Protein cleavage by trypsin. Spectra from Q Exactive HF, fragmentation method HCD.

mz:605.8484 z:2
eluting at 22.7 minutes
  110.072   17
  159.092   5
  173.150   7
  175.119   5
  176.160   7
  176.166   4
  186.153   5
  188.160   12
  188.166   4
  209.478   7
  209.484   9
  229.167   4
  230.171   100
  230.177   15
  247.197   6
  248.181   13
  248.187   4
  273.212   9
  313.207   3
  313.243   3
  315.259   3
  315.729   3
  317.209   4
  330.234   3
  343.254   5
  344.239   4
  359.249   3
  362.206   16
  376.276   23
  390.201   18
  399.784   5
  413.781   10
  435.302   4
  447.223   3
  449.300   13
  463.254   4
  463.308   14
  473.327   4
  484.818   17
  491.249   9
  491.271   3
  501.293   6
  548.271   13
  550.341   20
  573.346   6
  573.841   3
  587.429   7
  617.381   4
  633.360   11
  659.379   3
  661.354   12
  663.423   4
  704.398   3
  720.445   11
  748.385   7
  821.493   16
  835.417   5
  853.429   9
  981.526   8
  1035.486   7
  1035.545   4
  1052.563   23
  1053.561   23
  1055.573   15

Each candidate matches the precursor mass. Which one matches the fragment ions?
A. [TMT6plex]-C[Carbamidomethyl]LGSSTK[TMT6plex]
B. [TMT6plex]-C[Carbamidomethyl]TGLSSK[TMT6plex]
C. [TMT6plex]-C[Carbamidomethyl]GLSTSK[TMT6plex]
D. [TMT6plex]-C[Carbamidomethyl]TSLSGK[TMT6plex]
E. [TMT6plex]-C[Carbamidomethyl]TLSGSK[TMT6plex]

Option B. Matches (b and y ions) = 4 for A, 12 for B, 7 for C, 7 for D and 8 for E.

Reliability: confident
Labelled peaks:
m/z 230.171: intact tag
m/z 376.276: y1
m/z 550.341: y3
m/z 390.201: b1
m/z 821.493: y6
m/z 362.206: a1
m/z 463.308: y2
m/z 548.271: b3
m/z 661.354: b4
m/z 720.445: y5
m/z 633.360: a4
m/z 491.249: b2
m/z 748.385: b5
m/z 835.417: b6
m/z 463.254: a2
m/z 663.423: y4
m/z 359.249: y1-NH3